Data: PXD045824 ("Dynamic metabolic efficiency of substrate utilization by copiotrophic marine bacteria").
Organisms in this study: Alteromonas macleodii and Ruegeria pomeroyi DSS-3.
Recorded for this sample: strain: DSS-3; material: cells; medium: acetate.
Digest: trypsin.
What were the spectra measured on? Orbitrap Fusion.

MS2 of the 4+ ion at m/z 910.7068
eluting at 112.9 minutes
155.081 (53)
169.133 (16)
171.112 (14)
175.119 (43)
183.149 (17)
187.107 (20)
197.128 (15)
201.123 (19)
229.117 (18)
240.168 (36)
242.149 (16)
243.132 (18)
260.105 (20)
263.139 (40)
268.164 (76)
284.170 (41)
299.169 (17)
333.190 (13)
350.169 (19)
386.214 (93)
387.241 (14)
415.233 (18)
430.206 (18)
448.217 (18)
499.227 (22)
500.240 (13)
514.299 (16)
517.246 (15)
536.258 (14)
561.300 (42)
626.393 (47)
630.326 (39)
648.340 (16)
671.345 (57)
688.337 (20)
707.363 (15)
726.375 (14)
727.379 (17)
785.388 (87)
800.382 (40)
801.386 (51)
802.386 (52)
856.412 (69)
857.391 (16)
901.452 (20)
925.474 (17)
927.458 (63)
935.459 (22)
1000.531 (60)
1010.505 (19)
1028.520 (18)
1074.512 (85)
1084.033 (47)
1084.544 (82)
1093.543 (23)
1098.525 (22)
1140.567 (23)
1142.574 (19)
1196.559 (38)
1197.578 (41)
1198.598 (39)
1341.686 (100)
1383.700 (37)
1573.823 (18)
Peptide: unassigned
Precursor neutral mass: 3638.798 Da